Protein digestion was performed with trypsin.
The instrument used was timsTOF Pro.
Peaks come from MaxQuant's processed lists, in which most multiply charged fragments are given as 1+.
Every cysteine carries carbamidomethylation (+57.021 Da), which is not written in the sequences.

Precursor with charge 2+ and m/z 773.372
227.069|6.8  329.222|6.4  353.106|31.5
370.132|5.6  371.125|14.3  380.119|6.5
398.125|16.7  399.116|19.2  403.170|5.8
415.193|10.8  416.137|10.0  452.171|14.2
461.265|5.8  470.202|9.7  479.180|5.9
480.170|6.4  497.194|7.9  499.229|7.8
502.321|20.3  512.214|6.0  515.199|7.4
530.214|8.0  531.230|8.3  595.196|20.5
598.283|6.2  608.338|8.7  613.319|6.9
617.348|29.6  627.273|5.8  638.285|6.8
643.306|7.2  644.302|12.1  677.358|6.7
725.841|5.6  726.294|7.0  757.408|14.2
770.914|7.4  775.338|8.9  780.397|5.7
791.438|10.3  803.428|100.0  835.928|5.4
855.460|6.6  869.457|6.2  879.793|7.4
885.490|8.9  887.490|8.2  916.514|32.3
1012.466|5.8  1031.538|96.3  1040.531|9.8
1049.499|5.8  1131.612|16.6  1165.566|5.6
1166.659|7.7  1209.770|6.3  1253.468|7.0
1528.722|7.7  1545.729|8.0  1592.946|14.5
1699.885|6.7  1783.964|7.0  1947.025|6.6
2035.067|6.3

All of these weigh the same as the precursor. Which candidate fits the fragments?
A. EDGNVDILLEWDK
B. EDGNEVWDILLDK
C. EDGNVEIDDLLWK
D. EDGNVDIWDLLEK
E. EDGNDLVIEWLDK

(D)
The b and y ion matches total 4 for A, 1 for B, 2 for C, 6 for D and 2 for E.

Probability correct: 0.99
Ions assigned: y6 803.428, y8 1031.538, y7 916.514, y5 617.348, y4 502.321, b4-17 399.116, b4-18 398.125, internal-DIW 415.193, b4 416.137, precursor 1545.729, b5-18 497.194, b7-17 726.294, b2-18 227.069